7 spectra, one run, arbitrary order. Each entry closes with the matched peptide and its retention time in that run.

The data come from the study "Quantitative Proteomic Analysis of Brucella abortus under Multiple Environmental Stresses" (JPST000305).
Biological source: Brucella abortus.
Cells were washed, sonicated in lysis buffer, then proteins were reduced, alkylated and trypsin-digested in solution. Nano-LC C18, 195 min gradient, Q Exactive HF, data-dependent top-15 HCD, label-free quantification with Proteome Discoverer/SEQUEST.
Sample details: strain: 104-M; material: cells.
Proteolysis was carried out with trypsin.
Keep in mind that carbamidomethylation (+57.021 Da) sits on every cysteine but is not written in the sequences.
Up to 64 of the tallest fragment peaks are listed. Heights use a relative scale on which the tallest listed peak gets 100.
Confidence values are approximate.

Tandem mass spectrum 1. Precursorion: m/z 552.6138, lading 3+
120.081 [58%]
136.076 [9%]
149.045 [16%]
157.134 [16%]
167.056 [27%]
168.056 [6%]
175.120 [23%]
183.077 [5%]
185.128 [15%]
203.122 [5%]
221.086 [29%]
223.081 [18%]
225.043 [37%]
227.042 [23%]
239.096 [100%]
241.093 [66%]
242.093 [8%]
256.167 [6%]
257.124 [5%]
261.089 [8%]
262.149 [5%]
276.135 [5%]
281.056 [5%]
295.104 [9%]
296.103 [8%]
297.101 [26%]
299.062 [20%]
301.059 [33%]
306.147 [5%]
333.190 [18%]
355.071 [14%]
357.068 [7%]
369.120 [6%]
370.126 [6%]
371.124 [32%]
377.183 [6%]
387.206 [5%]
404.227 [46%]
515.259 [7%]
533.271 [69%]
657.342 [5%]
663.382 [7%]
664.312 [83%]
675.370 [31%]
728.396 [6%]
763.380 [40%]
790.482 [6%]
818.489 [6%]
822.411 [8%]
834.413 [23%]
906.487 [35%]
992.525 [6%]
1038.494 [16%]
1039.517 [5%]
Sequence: IAAYAQGFAVMEAASR (0.99)
Fragment assignments:
y6: 664.312
y5: 533.271
Imm-F: 120.081
y4: 404.227
y7: 763.380
y1: 175.120
y8: 834.413
y3: 333.190
a2: 157.134
b2: 185.128
Imm-Y: 136.076
b8: 822.411
int ME: 261.089
y5-H2O: 515.259
int AAYA: 377.183
b3: 256.167
b10: 992.525
b7-H2O: 657.342
y2: 262.149
int GFA: 276.135
int AAY: 306.147
int AQG: 257.124
RT: 60.4 min

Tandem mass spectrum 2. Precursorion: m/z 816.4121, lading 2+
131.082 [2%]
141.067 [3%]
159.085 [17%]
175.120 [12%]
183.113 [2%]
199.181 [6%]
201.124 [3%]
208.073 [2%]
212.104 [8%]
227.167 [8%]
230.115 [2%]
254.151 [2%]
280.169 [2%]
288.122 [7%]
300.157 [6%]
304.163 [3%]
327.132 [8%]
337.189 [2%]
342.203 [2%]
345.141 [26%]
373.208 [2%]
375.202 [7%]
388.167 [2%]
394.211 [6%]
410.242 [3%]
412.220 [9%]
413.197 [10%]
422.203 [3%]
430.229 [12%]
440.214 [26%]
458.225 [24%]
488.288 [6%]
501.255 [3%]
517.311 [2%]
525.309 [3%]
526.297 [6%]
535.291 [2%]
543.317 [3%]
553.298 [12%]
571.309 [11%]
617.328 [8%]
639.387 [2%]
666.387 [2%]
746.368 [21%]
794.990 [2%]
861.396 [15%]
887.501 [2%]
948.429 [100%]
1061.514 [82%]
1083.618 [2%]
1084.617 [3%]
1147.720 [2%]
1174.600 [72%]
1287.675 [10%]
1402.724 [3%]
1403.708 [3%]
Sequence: GTADILISDEELAER (0.99)
Fragment assignments:
y8: 948.429
y9: 1061.514
y10: 1174.600
b4: 345.141
b5-H2O: 440.214
b5: 458.225
y6: 746.368
y7: 861.396
b6-H2O: 553.298
y1: 175.120
a5: 430.229
b6: 571.309
y11: 1287.675
b4-H2O: 327.132
b3-H2O: 212.104
y5: 617.328
y3: 375.202
int TAD: 288.122
y4: 488.288
int ADI: 300.157
b2-H2O: 141.067
a6: 543.317
y2: 304.163
int IS: 201.124
y7-H2O 2+: 422.203
y12: 1402.724
a2: 131.082
int DIL: 342.203
int IS-H2O: 183.113
b7-H2O: 666.387
b3: 230.115
RT: 55.7 min

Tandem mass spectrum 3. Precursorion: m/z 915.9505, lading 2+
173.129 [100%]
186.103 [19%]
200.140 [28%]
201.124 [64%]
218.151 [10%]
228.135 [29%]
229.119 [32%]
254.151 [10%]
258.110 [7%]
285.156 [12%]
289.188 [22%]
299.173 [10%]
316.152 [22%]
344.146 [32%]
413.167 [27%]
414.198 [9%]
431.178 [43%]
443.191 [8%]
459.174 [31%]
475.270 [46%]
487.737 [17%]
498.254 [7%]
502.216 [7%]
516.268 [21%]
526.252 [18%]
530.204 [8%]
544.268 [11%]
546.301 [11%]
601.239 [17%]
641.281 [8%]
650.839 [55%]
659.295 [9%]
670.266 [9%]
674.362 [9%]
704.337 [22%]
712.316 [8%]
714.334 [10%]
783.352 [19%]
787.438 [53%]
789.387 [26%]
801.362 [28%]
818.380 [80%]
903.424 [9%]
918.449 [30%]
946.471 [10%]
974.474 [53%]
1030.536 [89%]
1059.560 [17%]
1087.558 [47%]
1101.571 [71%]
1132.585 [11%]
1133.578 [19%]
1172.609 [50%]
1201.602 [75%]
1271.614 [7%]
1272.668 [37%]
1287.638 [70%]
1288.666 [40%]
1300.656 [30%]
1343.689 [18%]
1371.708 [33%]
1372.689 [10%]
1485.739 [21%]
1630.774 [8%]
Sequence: SIDDLDAAIVNNDWAAK (0.99)
Fragment assignments:
a2: 173.129
y9: 1030.536
y7: 818.380
y10: 1101.571
y12: 1287.638
b2: 201.124
y11: 1172.609
y4: 475.270
b4: 431.178
int IDD: 344.146
int ID: 229.119
int DDLD: 459.174
y2-H2O: 200.140
b8: 801.362
b4-H2O: 413.167
y3: 289.188
y6: 704.337
b3: 316.152
a5: 516.268
b8-H2O: 783.352
b5-H2O: 526.252
b5: 544.268
y2: 218.151
b6: 659.295
int NNDW: 530.204
int VNND: 443.191
b6-H2O: 641.281
b7-H2O: 712.316
y15: 1630.774
int DAA: 258.110
Further peaks fit a co-eluting peptide: REFIQDNALNVANLDV, 2+, precursor 915.97. Ions: b5 674.362, b6 789.387, b8 974.474, b9 1087.558, b10 1201.602, b12 1371.708
RT: 63.8 min

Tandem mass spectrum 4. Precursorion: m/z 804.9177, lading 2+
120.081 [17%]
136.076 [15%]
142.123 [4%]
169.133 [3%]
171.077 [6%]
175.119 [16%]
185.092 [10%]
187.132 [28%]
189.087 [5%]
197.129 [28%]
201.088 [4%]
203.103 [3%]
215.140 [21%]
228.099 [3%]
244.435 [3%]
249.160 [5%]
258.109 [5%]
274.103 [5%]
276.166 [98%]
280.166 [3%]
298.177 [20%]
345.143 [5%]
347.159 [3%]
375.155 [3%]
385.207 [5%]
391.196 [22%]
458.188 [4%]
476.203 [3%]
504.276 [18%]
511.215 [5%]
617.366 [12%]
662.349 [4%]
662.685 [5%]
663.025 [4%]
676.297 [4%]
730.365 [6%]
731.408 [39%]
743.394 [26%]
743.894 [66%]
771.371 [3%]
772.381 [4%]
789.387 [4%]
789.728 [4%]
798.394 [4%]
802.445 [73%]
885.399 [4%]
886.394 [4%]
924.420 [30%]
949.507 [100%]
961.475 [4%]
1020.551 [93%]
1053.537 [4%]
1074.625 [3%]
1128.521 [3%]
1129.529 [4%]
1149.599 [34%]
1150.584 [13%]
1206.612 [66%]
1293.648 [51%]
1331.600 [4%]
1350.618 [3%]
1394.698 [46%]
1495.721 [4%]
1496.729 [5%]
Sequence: ITTSGEAFANLLDTR (0.99)
Fragment assignments:
y8: 949.507
y2: 276.166
y9: 1020.551
y7: 802.445
y11: 1206.612
y12: 1293.648
y13: 1394.698
y6: 731.408
y10: 1149.599
b2-H2O: 197.129
y3: 391.196
b2: 215.140
b3-H2O: 298.177
y4: 504.276
Imm-F: 120.081
y1: 175.119
y5: 617.366
int TT-H2O: 185.092
int TS-H2O: 171.077
int TS: 189.087
int SGEA: 345.143
int GEA: 258.109
int SGE: 274.103
b4-H2O: 385.207
int EA: 201.088
b8-H2O: 789.387
int TSGE: 375.155
int TTSG: 347.159
int TT: 203.103
RT: 62.5 min

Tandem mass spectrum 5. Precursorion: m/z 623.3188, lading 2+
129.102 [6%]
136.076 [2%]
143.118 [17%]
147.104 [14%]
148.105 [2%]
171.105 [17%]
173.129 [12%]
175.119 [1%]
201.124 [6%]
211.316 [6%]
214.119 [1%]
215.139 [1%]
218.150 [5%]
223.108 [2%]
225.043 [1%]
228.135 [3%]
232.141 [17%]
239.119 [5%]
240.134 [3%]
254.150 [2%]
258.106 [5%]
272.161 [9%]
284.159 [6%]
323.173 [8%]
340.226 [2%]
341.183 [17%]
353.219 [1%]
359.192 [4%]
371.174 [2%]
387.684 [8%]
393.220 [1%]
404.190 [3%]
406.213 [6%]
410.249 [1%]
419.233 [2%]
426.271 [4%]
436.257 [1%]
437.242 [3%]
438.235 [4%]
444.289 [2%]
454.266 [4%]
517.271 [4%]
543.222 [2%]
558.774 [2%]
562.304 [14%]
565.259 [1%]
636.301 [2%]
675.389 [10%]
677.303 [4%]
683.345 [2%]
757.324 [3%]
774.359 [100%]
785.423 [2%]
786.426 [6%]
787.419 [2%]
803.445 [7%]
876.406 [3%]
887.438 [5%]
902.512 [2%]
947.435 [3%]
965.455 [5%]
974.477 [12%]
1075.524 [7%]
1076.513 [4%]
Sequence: GITSLPCIGDGR (0.99)
Fragment assignments:
y7: 774.359
b4-H2O: 341.183
y2: 232.141
a2: 143.118
int SL-CO: 173.129
y9: 974.477
b3: 272.161
y7 2+: 387.684
y10: 1075.524
int SL: 201.124
y8: 887.438
y6: 677.303
b5-H2O: 454.266
y5: 517.271
b4: 359.192
y4: 404.190
y7-NH3: 757.324
b3-H2O: 254.150
int PCIGD: 543.222
int LPC: 371.174
y1: 175.119
int IT: 215.139
RT: 48.1 min

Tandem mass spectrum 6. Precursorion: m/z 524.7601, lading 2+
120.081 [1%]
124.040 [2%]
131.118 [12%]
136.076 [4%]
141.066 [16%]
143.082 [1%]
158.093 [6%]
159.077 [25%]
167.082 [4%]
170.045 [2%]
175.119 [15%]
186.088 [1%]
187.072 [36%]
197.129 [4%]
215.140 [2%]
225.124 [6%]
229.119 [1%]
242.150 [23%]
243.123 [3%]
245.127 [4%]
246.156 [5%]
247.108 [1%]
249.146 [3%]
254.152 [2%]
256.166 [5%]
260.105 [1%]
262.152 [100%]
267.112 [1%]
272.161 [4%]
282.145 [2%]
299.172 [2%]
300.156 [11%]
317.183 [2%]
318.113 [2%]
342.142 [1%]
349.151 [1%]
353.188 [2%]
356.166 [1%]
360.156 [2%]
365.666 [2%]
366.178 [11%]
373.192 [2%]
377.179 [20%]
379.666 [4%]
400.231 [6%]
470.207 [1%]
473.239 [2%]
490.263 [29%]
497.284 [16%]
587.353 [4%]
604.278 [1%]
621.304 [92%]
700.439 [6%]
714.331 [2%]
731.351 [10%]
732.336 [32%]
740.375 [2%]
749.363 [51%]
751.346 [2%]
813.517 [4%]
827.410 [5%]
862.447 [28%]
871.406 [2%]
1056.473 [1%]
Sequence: GELQMLDSR (0.99)
Fragment assignments:
y2: 262.152
y5: 621.304
y6: 749.363
b2: 187.072
y6-NH3: 732.336
y4: 490.263
y7: 862.447
a2: 159.077
int LQ: 242.150
y3: 377.179
y1: 175.119
y6-H2O 2+: 366.178
b3: 300.156
y6-H2O: 731.351
y1-NH3: 158.093
y2-NH3: 245.127
a3: 272.161
y3-NH3: 360.156
b3-H2O: 282.145
int LQM: 373.192
y4-NH3: 473.239
int QM: 260.105
y5-NH3: 604.278
int LD: 229.119
Further peaks fit a co-eluting peptide: AALVYGQMNEPPGAR, 3+, precursor 525.27. Ions: b2 143.082, y2 246.156, b3 256.166, y4 400.231, y5 497.284, y7 740.375, y8 871.406
RT: 41.1 min

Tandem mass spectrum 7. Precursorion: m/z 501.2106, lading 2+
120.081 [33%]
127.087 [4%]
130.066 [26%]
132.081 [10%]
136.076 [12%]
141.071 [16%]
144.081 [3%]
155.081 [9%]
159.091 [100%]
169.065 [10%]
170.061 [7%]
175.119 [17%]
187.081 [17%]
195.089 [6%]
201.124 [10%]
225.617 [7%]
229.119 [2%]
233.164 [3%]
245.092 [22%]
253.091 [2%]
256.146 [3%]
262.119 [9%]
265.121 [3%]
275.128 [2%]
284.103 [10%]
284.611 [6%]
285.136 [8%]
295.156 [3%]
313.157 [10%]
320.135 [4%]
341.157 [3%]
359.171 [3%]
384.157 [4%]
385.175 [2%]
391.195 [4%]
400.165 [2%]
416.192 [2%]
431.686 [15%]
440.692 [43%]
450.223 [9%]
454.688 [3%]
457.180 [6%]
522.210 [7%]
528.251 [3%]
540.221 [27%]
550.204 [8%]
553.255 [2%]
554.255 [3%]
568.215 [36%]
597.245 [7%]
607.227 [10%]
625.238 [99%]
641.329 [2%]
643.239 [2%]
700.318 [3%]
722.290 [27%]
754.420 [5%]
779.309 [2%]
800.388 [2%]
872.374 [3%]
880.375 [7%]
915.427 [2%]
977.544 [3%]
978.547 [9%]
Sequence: EGDFHGPWG (0.99)
Fragment assignments:
Imm-W: 159.091
b6-H2O: 625.238
b5-H2O: 568.215
Imm-F: 120.081
b7-H2O: 722.290
int GP: 155.081
y2: 262.119
int FH: 285.136
int GDFH: 457.180
int HG: 195.089
b5-H2O 2+: 284.611
int GP-CO: 127.087
y3: 359.171
y8: 872.374
y6: 700.318
b8-H2O 2+: 454.688
b6: 643.239
y4: 416.192
y5: 553.255
RT: 47.5 min